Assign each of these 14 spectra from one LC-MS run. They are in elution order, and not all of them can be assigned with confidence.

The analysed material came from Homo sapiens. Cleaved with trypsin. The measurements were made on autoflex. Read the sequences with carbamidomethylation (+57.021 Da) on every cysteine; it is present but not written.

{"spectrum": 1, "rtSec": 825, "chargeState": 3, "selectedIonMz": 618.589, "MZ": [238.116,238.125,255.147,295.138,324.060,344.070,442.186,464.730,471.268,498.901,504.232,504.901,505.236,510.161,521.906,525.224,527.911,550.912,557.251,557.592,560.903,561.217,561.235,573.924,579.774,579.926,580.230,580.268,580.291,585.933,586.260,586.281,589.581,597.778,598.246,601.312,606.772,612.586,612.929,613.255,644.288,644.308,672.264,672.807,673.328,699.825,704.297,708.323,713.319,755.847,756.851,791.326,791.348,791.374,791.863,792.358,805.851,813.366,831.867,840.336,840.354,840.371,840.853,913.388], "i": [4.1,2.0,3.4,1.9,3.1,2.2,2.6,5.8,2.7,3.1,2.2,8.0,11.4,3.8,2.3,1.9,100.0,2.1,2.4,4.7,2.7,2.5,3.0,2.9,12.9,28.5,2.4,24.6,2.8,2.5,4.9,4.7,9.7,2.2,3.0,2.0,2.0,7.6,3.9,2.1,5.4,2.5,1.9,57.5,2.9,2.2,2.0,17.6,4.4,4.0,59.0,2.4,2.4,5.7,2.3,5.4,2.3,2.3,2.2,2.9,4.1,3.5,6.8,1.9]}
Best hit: SSS(ph)PAGETEGDREPQAR
Probability: 95%
Fragment matches: 324.060 b3-H2O; 464.730 y8 2+; 471.268 y4; 504.901 y14 3+; 505.236 y14 3+ M+1; 510.161 b5; 579.774 y10 2+; 585.933 precursor-H3PO4 3+; 589.581 y16 3+; 598.246 b7-H3PO4; 612.586 precursor-H2O 3+; 612.929 precursor-NH3 3+; 644.308 y11 2+; 672.807 y12 2+; 699.825 y13-NH3 2+; 708.323 y13 2+; 756.851 y14 2+; 791.348 b16-H3PO4 2+; 791.374 y15-H3PO4 2+; 840.336 b16 2+; 840.354 y15 2+; 840.853 y15 2+ M+1

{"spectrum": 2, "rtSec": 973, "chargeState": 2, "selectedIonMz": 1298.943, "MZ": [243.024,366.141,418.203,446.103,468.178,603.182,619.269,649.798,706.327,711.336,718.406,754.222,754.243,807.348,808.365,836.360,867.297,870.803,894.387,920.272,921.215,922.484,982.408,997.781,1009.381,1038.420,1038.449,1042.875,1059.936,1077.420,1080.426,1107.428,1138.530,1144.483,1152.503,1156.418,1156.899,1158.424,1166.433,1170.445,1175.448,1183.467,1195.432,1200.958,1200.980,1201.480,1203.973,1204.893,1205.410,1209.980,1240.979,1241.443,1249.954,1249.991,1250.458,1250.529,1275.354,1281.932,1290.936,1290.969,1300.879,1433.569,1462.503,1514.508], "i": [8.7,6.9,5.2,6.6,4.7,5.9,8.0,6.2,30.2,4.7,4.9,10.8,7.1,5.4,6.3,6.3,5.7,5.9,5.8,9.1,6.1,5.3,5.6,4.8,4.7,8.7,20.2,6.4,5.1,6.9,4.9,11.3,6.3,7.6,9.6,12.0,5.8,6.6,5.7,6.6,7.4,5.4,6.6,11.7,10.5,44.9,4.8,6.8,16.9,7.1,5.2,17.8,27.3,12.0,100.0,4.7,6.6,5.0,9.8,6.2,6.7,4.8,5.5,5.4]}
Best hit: S(ph)TPESGDS(ph)DKES(ph)VGSSSTSNEGGR
Probability: 30%
Alternative assignments: STPES(ph)GDS(ph)DKES(ph)VGSSSTSNEGGR (confidence 25%); ST(ph)PESGDS(ph)DKES(ph)VGSSSTSNEGGR (confidence 10%); S(ph)T(ph)PESGDSDKES(ph)VGSSSTSNEGGR (confidence 5%)
Fragment matches (best match): 418.203 y4; 619.269 y6; 754.222 b7; 807.348 y8; 894.387 y9; 921.215 b8; 1038.449 y11; 1042.875 y20-H2O 2+; 1156.418 y22-NH3 2+; 1195.432 b11-H3PO4; 1249.954 precursor-H3PO4 2+; 1275.354 b11-H2O; 1433.569 y14

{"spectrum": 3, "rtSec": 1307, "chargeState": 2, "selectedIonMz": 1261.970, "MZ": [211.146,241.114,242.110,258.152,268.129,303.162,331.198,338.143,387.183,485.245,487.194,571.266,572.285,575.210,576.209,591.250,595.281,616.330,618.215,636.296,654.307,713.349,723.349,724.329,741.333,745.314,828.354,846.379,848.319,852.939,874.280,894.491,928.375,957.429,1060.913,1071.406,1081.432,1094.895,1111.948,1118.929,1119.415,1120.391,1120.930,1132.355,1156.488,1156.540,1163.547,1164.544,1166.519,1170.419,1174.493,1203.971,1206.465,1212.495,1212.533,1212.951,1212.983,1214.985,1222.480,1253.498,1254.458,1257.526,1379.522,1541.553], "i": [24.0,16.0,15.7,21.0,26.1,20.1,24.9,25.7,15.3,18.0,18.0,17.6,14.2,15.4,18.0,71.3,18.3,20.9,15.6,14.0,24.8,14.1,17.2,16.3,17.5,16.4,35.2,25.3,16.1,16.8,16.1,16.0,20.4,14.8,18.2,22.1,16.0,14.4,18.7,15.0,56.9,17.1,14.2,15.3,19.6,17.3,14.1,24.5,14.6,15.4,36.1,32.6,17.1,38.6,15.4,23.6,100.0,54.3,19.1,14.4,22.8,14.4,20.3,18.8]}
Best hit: no peptide assigned

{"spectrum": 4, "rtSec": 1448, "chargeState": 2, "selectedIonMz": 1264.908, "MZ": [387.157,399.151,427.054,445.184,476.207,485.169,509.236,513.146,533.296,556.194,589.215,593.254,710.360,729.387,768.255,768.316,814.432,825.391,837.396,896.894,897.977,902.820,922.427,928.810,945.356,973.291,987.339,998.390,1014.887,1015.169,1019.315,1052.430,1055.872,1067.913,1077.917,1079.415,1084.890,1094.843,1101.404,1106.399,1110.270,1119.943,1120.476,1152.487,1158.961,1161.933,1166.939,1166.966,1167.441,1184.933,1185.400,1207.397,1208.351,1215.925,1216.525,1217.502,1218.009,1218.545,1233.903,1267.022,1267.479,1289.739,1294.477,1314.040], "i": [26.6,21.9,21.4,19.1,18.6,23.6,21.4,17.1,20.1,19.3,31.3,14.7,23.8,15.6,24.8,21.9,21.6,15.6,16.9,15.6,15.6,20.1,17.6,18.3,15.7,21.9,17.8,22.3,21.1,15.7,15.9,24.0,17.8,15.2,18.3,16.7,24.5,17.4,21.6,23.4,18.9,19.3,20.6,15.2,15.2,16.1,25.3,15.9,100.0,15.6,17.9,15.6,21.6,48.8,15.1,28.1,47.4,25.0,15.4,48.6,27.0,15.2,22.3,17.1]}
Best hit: DDRS(ph)DVES(ph)S(ph)SEEEDVTTCTK
Probability: 15%
Alternative assignments: DDRS(ph)DVES(ph)SS(ph)EEEDVTTCTK (confidence 10%); DDRS(ph)DVESS(ph)S(ph)EEEDVTTCTK (confidence 10%); DDRSDVES(ph)S(ph)S(ph)EEEDVTTCTK (confidence 5%)
Fragment matches (best match): 387.157 b3; 509.236 y4; 593.254 y5-NH3; 768.255 b6; 1207.397 y19 2+; 1215.925 precursor-H3PO4 2+

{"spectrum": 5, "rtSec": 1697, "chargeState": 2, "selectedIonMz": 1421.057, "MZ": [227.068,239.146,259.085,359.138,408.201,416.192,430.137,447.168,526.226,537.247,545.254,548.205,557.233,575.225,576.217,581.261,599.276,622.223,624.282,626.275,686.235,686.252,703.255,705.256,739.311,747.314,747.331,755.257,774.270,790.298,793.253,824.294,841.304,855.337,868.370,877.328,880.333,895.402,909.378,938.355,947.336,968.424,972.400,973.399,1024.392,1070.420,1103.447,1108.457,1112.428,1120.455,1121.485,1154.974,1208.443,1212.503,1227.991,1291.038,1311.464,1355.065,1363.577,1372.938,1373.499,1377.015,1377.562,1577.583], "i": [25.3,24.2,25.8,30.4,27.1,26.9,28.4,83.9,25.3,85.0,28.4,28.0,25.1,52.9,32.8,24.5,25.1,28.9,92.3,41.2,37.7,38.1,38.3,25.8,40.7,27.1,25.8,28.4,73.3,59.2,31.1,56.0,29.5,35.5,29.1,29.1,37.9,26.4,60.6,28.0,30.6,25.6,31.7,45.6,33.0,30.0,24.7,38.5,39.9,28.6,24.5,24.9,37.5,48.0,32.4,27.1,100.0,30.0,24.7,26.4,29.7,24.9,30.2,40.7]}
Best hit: ENMAQESSIQEQGVTSNTS(ph)DSESSSK picked at isotope +1
Probability: 55%
Alternative assignments: ENMAQESSIQEQGVTS(ph)N(deam)TSDSESSSK (confidence 10%); ENMAQESSIQEQGVTSNT(ph)SDSESSSK picked at isotope +1 (confidence 10%)
Fragment matches (best match): 227.068 b2-NH3; 408.201 y4; 537.247 y5; 624.282 y6; 686.252 b6-NH3; 703.255 b6; 739.311 y7; 790.298 b7; 877.328 b8; 909.378 y9-H3PO4; 972.400 b9-H2O; 973.399 b9-NH3; 1208.443 y11

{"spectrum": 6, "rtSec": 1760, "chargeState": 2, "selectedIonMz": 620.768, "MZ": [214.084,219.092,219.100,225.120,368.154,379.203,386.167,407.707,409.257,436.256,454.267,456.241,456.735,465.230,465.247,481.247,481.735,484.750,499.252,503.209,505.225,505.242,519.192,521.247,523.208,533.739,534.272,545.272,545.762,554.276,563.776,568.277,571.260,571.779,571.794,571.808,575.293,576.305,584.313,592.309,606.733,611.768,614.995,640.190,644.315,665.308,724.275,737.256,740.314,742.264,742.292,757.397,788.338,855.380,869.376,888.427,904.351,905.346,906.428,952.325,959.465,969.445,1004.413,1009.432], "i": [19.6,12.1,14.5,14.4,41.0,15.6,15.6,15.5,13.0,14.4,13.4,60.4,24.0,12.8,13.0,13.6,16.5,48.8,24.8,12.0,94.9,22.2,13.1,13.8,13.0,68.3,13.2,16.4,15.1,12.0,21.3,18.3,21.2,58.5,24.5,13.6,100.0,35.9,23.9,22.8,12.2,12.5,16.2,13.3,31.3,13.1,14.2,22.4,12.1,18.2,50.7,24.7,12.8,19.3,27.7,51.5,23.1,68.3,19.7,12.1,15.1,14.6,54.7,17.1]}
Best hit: AGEQIYIFY(ph)G
Probability: 25%
Fragment matches: 368.154 b4-H2O; 386.167 b4; 481.247 b5-H2O; 499.252 b5; 571.779 precursor-H3PO4 2+; 611.768 precursor-H2O 2+; 644.315 b6-H2O; 742.292 y5; 757.397 b7-H2O; 855.380 y6

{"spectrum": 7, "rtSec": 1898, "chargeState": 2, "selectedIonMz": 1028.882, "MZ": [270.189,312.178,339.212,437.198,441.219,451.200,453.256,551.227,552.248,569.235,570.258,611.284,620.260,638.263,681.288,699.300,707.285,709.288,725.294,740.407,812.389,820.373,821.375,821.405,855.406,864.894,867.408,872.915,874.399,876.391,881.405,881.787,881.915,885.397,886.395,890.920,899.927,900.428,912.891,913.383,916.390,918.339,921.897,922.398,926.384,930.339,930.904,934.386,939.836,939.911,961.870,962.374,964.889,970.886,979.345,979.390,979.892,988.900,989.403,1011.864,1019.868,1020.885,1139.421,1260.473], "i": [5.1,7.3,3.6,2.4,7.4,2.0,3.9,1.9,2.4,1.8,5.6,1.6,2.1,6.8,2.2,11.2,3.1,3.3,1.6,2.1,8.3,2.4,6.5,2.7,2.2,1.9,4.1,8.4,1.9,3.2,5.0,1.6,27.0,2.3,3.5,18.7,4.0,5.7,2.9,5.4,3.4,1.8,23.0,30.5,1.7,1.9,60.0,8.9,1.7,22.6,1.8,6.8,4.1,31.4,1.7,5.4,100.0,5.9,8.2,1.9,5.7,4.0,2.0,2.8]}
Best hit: RLS(ph)NSS(ph)LCS(ph)IEEEHR
Probability: 65%
Alternative assignments: RLS(ph)NS(ph)SLCS(ph)IEEEHR (confidence 30%)
Fragment matches (best match): 270.189 b2; 312.178 y2; 339.212 b3-H3PO4; 437.198 b3; 441.219 y3; 453.256 b4-H3PO4; 551.227 b4; 552.248 y4-H2O; 570.258 y4; 620.260 b5-H2O; 638.263 b5; 681.288 y5-H2O; 699.300 y5; 707.285 b6-H3PO4; 812.389 y6; 820.373 b7-H3PO4; 881.405 y7-H3PO4; 918.339 b7; 962.374 y7-NH3; 979.390 y7; 979.892 precursor-H3PO4 2+; 1019.868 precursor-H2O 2+; 1139.421 y8; 1260.473 b10-H3PO4

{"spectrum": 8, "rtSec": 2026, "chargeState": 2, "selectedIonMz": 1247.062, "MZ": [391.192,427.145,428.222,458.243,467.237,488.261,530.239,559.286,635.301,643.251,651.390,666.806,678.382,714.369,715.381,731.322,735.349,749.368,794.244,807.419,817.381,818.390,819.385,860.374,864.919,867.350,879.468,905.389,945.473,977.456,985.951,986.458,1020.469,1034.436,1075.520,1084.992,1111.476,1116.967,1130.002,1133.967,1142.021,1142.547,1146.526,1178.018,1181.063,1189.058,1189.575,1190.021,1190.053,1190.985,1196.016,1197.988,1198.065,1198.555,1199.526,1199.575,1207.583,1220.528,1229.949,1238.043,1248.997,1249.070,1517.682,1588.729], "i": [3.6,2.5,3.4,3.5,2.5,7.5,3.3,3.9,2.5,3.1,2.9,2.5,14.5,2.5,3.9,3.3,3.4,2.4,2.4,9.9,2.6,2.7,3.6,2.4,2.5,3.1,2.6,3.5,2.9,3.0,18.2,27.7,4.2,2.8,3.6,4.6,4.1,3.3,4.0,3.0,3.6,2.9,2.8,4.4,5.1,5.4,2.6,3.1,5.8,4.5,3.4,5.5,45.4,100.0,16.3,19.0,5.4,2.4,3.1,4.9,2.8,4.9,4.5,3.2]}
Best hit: LLES(ph)PGVEAGEGEAEKEEAGAQGR
Probability: 90%
Fragment matches: 488.261 y5; 559.286 y6; 678.382 b7-H3PO4; 807.419 b8-H3PO4; 817.381 y8; 818.390 y8 M+1; 905.389 b8; 945.473 y9; 977.456 y20-NH3 2+; 985.951 y20 2+; 986.458 y20 2+ M+1; 1020.469 y21-H3PO4 2+; 1084.992 y22-H3PO4 2+; 1133.967 y22 2+; 1198.065 precursor-H3PO4 2+; 1238.043 precursor-H2O 2+; 1517.682 y15; 1588.729 y16

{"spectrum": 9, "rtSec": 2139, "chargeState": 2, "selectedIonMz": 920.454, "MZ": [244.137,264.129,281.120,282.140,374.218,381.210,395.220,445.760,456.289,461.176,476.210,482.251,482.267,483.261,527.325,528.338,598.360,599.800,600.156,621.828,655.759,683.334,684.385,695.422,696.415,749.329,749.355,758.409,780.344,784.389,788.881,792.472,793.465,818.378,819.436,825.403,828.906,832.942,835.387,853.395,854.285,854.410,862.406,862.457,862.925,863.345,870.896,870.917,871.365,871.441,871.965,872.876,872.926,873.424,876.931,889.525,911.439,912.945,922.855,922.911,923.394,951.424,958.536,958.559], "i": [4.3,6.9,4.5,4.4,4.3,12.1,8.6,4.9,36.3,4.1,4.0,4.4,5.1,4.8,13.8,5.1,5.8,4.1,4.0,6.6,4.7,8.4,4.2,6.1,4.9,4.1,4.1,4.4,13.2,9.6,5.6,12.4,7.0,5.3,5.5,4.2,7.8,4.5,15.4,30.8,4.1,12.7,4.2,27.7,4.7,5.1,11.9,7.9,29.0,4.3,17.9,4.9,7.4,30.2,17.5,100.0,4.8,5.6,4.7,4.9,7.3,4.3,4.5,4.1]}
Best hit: SPPVTSNTS(ph)PPPAAPLAR
Probability: 95%
Fragment matches: 264.129 b3-H2O; 282.140 b3; 381.210 b4; 456.289 y4; 482.267 b5; 527.325 y5; 598.360 y6; 683.334 b7; 695.422 y7; 784.389 b8; 792.472 y8; 853.395 b9-H3PO4; 876.931 y17 2+; 889.525 y9; 911.439 precursor-H2O 2+; 958.536 y10-H3PO4

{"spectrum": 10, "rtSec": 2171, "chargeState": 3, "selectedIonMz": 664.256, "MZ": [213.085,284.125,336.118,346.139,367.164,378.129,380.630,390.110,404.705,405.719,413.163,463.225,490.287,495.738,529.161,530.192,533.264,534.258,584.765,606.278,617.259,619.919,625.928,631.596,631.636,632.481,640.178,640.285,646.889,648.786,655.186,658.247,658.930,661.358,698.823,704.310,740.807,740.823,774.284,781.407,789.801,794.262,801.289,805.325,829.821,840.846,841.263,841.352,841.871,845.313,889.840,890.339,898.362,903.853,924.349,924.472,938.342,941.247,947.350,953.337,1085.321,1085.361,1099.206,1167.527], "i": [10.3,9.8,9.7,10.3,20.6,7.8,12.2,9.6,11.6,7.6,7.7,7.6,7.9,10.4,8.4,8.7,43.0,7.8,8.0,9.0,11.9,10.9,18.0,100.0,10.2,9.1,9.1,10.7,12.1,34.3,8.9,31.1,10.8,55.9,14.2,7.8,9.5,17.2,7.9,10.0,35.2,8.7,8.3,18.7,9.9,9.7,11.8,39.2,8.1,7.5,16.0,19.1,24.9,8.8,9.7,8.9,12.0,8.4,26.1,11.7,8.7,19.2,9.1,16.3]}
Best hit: PDAES(ph)DEDEDFKEQTR
Probability: 99%
Fragment matches: 213.085 b2; 284.125 b3; 413.163 b4; 533.264 y4; 631.596 precursor-H3PO4 3+; 640.285 y10-NH3 2+; 648.786 y10 2+; 658.247 precursor-H2O 3+; 661.358 y5; 740.807 y12-H3PO4 2+; 789.801 y12 2+; 794.262 b13 2+; 805.325 y13-H3PO4 2+; 840.846 y14-H3PO4 2+; 845.313 y13-H2O 2+; 889.840 y14 2+; 890.339 y14 2+ M+1; 898.362 y15-H3PO4 2+; 938.342 y15-H2O 2+; 947.350 y15 2+; 1085.361 b10-H3PO4; 1167.527 y9

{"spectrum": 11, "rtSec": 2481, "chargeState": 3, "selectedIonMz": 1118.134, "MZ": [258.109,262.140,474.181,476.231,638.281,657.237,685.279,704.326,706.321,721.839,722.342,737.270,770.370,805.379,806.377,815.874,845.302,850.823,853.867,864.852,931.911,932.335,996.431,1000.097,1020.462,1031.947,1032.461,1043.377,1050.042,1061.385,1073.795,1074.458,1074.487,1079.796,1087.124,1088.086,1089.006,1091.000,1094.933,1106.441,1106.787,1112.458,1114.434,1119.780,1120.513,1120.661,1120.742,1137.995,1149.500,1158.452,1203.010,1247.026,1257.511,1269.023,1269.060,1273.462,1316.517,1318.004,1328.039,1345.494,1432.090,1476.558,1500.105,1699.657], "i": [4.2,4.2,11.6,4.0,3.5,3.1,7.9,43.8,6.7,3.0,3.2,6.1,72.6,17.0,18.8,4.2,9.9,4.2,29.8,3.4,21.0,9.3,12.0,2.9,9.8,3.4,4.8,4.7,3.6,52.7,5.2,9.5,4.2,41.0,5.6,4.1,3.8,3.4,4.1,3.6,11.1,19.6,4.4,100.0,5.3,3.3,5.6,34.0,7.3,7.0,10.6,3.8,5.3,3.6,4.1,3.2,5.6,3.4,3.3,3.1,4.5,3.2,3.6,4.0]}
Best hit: TEQDPNCSEP(ox)DAEGVS(ph)PPPVESQTPMDVDK picked at isotope +1
Probability: 65%
Fragment matches: 258.109 int. EQ; 262.140 y2; 474.181 b4; 476.231 y4; 685.279 b6; 704.326 y6; 721.839 y13 2+; 722.342 y13 2+ M+1; 770.370 y14 2+; 805.379 y7; 806.377 y7 M+1; 845.302 b7; 853.867 y15 2+; 931.911 y17 2+; 932.335 b8; 996.431 y18 2+; 1020.462 y9; 1031.947 y19 2+; 1043.377 b9-H2O; 1061.385 b9; 1149.500 y10

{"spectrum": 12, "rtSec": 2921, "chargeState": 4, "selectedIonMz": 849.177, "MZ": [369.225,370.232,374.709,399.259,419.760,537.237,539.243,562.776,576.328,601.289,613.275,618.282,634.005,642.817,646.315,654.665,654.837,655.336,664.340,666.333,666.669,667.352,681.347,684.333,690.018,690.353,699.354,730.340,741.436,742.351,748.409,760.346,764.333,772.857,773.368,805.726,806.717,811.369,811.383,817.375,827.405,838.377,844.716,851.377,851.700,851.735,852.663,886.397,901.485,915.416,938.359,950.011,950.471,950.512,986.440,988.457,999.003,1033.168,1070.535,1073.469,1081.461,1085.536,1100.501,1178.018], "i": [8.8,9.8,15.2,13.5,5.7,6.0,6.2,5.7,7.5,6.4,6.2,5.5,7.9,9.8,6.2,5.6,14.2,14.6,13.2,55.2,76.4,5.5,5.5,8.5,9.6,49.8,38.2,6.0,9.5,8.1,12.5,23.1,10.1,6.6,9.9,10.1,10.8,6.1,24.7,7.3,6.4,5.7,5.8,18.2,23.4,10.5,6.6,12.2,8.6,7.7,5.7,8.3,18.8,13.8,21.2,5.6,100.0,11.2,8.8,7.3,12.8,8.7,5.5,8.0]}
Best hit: ALLTWRPNSGETAPPPPS(ph)PVSEKPLDTISQK
Probability: 45%
Alternative assignments: ALLTWRPNSGETAPPPPSPVS(ph)EKPLDTISQK (confidence 15%)
Fragment matches (best match): 399.259 b4; 576.328 y5; 654.837 b12-H2O 2+; 655.336 b12-NH3 2+; 666.333 y18 3+; 666.669 y18 3+ M+1; 690.018 y19 3+; 690.353 b13-H2O 2+; 699.354 b13 2+; 741.436 b6; 901.485 y8; 950.011 y18-H3PO4 2+; 950.471 y17 2+; 950.512 y18-H3PO4 2+ M+1; 999.003 y18 2+; 1070.535 y29 3+

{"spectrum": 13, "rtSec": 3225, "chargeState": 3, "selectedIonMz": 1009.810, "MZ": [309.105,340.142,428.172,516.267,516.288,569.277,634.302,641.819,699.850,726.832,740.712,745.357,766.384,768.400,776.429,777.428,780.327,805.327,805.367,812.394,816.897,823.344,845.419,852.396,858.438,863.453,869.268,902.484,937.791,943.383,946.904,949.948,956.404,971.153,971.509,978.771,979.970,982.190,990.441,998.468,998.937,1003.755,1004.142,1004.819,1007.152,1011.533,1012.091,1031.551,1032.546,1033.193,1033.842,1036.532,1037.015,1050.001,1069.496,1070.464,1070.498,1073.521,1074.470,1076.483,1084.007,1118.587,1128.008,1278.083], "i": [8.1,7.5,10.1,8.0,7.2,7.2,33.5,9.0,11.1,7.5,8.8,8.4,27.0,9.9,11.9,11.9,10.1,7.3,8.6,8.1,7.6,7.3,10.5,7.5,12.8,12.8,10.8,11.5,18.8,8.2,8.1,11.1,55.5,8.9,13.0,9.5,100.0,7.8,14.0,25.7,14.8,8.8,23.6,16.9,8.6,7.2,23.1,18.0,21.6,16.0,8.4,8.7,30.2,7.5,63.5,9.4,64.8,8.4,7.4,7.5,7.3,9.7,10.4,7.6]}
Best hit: S(ph)FGDKDLILPN(deam)GGTPAGTSSPASSSSLLNR
Probability: 90%
Fragment matches: 428.172 int. PN(deam)GGT; 699.850 b14-H3PO4 2+; 745.357 b7-H3PO4; 766.384 y16 2+; 776.429 y7; 777.428 y7 M+1; 812.394 b17-H3PO4 2+; 816.897 y17 2+; 845.419 y18 2+; 852.396 b17-H2O 2+; 858.438 b8-H3PO4; 863.453 y8; 946.904 b19-NH3 2+; 949.948 b20-H3PO4 2+; 956.404 b8; 971.509 b9-H3PO4; 979.970 y21 2+; 990.441 b20-NH3 2+; 998.468 b21-H3PO4 2+; 998.937 b20 2+; 1004.142 precursor-NH3 3+; 1031.551 y10; 1032.546 y10 M+1; 1036.532 y22 2+; 1069.496 b9; 1070.498 b9 M+1; 1074.470 b22-NH3 2+; 1118.587 y11

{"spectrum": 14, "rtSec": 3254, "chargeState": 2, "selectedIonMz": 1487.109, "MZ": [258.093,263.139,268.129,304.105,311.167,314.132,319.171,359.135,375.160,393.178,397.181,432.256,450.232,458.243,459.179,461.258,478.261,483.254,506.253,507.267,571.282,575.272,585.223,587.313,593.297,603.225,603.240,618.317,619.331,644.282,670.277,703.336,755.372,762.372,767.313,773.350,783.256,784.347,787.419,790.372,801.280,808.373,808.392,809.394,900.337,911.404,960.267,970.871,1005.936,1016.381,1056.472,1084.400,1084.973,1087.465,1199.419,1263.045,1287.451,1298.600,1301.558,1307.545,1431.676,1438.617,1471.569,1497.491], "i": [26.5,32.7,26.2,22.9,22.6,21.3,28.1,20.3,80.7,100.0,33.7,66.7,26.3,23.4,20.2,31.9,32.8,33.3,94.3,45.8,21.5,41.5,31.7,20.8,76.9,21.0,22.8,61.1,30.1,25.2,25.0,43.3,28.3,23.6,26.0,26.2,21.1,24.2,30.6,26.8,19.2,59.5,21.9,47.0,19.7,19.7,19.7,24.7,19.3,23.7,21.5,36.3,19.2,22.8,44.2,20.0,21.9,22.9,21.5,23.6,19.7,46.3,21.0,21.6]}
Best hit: GYTALSQSPDENLVSLDS(ph)DS(ph)DGELGSR picked at isotope +1
Probability: 90%
Fragment matches: 319.171 y3; 375.160 b4-H2O; 393.178 b4; 432.256 y4; 478.261 a5; 506.253 b5; 575.272 b6-H2O; 593.297 b6; 618.317 y6; 703.336 b7-H2O; 790.372 b8-H2O; 808.392 b8; 809.394 b8 M+1; 900.337 y8; 1084.400 y10-H3PO4; 1199.419 y11-H3PO4; 1497.491 y13